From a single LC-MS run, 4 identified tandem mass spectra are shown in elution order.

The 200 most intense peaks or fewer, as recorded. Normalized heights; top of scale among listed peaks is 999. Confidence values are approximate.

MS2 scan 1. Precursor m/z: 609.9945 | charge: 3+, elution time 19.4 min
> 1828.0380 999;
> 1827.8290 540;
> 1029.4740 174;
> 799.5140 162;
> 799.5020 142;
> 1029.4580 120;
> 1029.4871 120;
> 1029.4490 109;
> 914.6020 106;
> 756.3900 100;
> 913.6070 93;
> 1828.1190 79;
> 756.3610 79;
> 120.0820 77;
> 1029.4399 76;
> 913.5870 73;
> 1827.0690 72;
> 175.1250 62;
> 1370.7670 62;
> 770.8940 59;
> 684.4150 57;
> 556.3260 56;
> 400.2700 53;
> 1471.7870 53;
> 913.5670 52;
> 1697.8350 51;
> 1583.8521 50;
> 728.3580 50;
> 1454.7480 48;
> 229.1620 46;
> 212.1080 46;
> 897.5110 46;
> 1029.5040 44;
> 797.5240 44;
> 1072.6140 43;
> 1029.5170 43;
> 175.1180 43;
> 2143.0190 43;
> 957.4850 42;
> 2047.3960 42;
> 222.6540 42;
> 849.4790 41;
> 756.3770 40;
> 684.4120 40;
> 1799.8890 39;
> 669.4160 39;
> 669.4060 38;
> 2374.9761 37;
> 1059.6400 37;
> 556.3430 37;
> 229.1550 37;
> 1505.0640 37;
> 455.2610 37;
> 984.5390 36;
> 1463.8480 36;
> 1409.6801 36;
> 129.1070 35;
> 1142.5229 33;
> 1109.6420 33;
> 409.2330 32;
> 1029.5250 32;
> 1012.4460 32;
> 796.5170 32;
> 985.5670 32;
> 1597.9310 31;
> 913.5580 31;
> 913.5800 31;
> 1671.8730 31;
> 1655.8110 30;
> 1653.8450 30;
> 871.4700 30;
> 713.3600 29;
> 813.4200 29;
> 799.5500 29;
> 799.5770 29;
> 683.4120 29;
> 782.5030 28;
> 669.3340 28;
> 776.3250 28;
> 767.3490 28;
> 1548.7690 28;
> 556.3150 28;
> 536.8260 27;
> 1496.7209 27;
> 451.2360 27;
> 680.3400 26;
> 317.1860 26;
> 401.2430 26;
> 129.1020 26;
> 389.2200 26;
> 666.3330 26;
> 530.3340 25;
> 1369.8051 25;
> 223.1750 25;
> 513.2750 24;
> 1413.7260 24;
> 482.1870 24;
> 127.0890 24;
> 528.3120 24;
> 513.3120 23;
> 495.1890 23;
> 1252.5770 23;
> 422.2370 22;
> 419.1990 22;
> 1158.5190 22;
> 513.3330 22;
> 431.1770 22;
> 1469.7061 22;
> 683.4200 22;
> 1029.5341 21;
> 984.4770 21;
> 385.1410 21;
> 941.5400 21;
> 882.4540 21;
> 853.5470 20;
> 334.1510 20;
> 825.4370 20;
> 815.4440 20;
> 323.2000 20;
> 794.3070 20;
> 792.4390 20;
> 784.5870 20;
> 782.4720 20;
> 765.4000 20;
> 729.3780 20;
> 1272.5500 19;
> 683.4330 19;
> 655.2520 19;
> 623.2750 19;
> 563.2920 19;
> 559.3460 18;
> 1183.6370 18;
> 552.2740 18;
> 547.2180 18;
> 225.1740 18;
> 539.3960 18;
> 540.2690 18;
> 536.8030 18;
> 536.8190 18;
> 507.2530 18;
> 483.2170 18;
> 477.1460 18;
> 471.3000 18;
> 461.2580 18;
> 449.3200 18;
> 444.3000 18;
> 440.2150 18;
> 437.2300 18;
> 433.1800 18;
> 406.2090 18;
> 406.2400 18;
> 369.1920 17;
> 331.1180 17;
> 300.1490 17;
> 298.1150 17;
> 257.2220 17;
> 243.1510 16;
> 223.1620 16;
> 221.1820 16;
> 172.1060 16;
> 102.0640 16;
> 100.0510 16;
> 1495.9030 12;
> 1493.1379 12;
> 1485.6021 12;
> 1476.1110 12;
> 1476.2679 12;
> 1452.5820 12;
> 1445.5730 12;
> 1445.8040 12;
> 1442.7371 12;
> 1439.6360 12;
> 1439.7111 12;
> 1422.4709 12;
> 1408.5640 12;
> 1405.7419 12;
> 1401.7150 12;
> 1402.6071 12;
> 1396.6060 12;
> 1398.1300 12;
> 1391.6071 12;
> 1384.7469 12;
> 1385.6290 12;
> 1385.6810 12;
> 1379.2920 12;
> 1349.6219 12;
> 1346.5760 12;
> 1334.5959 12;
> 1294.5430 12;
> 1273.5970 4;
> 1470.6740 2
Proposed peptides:
1) LNERNEASDLLERLR, probability 99%
Identified fragments:
- 175.12: y1
- 222.65: y3^2
- 400.27: y6^2
- 444.30: y3
- 513.28: b4
- 536.80: y9^2
- 556.32: y4-17
- 669.41: y5-17
- 728.36: a6
- 756.36: b6
- 770.89: b13^2
- 782.50: y6-17
- 799.51: y6
- 897.51: y7-17
- 984.54: y8-17
- 1012.45: b9-17
- 1029.46: b9
- 1072.61: y9
- 1142.52: b10
- 1183.64: y10-18
- 1454.75: y12-17
- 1471.79: y12
- 1653.85: b14
- 1697.84: y14-17

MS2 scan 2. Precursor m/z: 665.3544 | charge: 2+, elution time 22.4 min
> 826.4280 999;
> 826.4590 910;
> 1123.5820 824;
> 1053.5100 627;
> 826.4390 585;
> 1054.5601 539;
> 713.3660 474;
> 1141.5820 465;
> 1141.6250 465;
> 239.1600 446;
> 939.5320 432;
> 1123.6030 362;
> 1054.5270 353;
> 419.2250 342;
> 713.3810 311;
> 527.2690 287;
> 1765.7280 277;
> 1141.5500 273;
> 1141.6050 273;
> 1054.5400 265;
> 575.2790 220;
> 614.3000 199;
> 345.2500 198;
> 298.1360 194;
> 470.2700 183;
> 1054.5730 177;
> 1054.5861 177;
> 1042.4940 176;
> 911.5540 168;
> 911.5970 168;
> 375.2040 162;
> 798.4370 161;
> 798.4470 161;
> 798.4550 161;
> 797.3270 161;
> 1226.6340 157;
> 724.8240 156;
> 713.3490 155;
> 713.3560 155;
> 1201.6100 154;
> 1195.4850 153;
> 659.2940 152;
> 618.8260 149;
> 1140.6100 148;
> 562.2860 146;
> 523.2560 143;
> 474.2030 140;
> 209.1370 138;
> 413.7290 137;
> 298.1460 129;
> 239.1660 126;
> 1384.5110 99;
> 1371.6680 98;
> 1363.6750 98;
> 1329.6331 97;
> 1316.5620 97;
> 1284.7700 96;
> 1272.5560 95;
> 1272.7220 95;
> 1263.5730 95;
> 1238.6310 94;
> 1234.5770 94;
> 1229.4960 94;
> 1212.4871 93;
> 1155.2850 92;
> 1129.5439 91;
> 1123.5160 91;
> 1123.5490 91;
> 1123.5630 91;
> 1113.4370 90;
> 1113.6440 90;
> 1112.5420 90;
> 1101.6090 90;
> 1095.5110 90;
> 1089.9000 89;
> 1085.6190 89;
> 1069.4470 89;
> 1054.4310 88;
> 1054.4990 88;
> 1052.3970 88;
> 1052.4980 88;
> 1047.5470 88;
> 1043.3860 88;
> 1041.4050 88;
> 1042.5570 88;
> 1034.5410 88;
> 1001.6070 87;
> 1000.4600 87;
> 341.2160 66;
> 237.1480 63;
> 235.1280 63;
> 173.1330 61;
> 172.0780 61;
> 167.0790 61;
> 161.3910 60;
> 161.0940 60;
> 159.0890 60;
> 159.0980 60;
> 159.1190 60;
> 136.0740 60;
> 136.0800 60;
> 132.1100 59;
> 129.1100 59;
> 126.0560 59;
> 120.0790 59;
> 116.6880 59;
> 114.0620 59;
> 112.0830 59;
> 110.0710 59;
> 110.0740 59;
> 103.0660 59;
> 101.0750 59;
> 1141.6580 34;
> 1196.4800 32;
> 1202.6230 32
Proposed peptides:
1) GRTPDSVIIDSLG, probability 99%
Identified fragments:
- 298.15: b3-17
- 413.73: b8^2
- 470.27: b9^2
- 527.27: b5
- 562.29: b11-18^2
- 614.30: b6
- 618.83: b12-18^2
- 713.36: b7
- 798.46: a8
- 826.44: b8
- 939.53: b9
- 1054.56: b10
- 1123.58: b11-18
- 1141.58: b11
- 1272.72: y12

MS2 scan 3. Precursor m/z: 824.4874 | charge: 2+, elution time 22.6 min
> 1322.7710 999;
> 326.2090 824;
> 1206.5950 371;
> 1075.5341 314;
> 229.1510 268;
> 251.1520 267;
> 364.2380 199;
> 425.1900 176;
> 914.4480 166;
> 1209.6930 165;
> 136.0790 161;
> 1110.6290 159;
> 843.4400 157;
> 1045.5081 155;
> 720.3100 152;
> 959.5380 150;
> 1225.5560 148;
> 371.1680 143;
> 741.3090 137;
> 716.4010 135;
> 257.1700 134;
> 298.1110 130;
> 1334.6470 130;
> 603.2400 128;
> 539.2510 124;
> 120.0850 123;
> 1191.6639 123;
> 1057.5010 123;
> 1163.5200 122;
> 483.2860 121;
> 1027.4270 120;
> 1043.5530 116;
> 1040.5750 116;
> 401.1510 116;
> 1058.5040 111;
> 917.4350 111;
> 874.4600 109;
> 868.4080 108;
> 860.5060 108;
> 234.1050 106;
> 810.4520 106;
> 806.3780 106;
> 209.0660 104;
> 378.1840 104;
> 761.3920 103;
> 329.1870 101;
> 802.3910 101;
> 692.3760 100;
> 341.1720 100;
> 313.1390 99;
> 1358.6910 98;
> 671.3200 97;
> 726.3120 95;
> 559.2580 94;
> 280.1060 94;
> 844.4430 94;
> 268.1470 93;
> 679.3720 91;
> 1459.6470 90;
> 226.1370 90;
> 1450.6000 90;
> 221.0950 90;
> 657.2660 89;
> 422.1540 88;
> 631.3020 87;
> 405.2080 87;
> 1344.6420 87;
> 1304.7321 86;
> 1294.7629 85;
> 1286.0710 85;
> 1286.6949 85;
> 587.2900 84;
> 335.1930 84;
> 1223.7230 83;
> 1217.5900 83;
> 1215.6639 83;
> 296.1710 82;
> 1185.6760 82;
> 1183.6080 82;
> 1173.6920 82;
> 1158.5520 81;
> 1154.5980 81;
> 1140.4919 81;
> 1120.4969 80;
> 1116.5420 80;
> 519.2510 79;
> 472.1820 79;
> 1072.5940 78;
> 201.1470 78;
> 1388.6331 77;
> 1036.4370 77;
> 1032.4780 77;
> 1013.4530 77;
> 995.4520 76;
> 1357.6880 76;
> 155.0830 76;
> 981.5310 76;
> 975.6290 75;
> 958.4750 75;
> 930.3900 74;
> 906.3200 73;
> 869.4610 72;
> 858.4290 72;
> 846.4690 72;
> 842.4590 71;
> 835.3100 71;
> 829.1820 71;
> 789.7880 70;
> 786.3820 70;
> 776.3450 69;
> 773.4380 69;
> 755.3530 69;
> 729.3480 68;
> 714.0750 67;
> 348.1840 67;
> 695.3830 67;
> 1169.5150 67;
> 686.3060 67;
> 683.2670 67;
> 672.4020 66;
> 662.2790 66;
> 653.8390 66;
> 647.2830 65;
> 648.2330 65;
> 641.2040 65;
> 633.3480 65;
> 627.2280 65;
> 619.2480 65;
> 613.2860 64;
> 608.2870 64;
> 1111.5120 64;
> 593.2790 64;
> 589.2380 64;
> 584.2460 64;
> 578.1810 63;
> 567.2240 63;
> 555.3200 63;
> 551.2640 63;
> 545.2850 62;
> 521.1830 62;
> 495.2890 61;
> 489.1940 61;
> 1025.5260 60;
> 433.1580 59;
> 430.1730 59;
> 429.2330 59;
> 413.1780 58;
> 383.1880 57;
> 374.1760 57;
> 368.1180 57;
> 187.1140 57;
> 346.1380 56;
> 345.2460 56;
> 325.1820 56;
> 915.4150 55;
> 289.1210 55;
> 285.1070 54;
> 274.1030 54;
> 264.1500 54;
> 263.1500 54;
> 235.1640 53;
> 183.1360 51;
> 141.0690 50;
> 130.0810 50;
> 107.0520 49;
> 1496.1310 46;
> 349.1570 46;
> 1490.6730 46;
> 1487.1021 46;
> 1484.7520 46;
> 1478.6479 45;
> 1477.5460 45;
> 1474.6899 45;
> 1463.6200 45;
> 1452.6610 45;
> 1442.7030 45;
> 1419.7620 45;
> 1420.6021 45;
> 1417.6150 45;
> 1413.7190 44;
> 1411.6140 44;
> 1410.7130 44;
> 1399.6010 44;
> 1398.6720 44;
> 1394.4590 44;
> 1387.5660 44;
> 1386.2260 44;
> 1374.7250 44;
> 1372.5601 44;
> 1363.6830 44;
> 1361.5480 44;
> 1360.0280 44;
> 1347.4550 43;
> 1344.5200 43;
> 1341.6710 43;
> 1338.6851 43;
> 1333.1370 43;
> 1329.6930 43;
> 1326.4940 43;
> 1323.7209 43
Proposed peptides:
1) LHLVSTTKTEVIPPL, probability 99%
Identified fragments:
- 229.15: y2
- 251.15: b2
- 326.21: y3
- 364.24: b3
- 1110.63: b10
- 1185.68: y11
- 1191.66: b11-18
- 1209.69: b11
- 1322.77: b12

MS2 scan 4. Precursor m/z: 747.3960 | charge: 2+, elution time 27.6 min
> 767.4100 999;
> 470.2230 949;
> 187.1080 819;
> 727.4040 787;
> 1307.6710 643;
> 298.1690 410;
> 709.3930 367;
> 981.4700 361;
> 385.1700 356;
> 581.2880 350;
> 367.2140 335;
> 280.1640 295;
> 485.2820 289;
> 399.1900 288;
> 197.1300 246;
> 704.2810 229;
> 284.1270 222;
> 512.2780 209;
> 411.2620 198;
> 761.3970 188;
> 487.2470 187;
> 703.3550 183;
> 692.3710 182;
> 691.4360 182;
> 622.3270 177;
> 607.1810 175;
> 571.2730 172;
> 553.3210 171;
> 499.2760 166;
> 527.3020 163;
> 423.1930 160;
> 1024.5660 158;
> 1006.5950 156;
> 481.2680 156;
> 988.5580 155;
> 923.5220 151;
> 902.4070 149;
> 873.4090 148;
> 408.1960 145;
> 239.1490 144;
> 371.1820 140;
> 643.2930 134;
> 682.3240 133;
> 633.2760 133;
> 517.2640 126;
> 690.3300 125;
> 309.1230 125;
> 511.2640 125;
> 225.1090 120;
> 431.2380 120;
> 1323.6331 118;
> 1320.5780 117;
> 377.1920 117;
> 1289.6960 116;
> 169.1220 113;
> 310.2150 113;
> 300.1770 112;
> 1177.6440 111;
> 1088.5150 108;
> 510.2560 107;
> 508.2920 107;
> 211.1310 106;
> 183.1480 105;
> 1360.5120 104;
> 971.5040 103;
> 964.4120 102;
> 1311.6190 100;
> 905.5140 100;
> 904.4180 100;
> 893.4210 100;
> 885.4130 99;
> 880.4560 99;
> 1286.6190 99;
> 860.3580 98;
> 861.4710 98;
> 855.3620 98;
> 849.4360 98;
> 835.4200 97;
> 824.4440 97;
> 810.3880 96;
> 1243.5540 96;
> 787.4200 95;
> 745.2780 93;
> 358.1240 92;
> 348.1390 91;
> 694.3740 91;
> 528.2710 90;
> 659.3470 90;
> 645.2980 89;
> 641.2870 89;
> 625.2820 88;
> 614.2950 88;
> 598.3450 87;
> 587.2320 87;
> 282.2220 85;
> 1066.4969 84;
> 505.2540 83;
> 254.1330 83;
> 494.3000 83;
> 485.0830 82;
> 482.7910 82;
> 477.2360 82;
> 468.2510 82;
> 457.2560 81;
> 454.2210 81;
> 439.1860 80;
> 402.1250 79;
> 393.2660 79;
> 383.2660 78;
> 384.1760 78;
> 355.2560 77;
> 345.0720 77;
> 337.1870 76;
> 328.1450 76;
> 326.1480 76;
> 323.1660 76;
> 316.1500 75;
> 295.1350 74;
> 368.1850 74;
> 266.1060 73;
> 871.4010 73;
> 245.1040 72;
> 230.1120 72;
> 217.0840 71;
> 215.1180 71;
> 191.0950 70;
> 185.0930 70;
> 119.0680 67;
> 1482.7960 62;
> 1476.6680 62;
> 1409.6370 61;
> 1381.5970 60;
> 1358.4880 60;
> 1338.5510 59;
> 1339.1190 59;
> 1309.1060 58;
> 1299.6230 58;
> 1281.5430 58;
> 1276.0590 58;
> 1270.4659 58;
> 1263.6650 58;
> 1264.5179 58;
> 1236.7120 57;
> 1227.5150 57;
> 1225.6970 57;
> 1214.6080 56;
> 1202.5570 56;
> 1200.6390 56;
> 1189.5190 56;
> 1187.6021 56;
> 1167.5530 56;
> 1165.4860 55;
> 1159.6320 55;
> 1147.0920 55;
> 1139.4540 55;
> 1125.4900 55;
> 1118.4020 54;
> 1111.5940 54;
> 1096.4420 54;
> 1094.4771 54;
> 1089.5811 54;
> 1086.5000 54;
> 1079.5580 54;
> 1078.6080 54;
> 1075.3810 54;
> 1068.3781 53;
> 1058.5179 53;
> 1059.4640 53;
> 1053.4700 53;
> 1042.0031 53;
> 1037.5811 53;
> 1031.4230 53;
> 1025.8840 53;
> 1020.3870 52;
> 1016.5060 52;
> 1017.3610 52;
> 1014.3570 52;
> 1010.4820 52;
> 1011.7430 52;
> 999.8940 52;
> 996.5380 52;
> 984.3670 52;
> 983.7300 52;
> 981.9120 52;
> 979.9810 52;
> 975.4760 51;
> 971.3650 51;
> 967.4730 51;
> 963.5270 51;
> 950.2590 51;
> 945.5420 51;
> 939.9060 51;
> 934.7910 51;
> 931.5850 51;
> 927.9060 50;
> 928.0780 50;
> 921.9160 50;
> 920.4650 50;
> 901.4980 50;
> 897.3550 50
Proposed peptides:
1) TQSPLSLPVTPGEPA, probability 99%
Identified fragments:
- 187.11: y2
- 230.11: b2
- 284.13: int PGE
- 310.22: int LPV
- 316.15: y3
- 385.17: int TPGE
- 411.26: int PLSL
- 470.22: y5
- 510.26: b5-17
- 527.30: b5
- 571.27: y6
- 581.29: int PVTPGE
- 614.30: b6
- 709.39: b7-18
- 727.40: b7
- 767.41: y8
- 824.44: b8
- 880.46: y9
- 905.51: b9-18
- 923.52: b9
- 967.47: y10
- 1006.60: b10-18
- 1024.57: b10
- 1159.63: y12-18
- 1177.64: y12
- 1289.70: b13-18
- 1307.67: b13

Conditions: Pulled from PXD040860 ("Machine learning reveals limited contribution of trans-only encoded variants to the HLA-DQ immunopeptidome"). The sample analysed here came from Homo sapiens. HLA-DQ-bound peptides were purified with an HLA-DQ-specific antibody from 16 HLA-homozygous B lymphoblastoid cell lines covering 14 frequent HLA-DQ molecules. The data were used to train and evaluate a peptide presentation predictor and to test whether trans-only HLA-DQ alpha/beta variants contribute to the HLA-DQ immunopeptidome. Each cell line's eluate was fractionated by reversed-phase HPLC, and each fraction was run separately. Experimental condition: run type: fraction series; strain: IHW09093; material: HLA-homozygous B lymphoblastoid cells; medium: RPMI with 15% fetal bovine serum and sodium pyruvate; extract: HLA-DQ-bound peptides (SPVL3 antibody affinity eluate); fraction: RP-HPLC fraction 22. There was no protease digestion in this experiment. The instrument in this experiment was TripleTOF 5600.